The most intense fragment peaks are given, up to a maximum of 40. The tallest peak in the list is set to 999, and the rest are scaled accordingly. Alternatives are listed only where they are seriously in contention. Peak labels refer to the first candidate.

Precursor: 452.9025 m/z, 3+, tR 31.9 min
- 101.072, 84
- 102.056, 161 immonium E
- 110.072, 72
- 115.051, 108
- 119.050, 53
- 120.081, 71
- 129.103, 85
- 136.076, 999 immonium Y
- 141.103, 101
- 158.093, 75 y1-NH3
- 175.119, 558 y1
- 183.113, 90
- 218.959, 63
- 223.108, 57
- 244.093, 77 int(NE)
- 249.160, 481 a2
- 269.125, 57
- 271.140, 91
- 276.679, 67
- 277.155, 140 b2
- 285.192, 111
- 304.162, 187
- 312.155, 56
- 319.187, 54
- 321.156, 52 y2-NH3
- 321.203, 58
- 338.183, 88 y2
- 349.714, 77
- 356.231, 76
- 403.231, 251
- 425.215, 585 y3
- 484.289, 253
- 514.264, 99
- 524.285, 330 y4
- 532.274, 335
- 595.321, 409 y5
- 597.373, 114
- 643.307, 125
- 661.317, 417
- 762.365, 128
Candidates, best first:
#1 YLNEK(gg)AVSYR - 99%
PTMs: a diglycine remnant of ubiquitin on K5 | Molecular formula: C60H93N17O19 | Calculated monoisotopic mass: 1355.6834 Da | Precursor error: +1.7 ppm | Explained intensity: 54% | Backbone bonds with an ion: 6 of 9 | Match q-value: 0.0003 | From protein: Phosphatidylinositol-binding clathrin assembly protein (PICALM, Q13492) | Organism: Homo sapiens | Order not shown by the fragments: Y1-L2, N3-K5

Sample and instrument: Sampled organism(s): Homo sapiens. Experimental condition: strain: U2OS; material: cells; treatment: MG132 (proteasome inhibitor); dose: 10 µM; time: 4 h; medium: DMEM with 10% fetal bovine serum; extract: diGly (K-ε-GG) antibody enrichment; fraction: pool P2. The digest was prepared with trypsin. Instrument used: Q Exactive. Fragmentation used: HCD.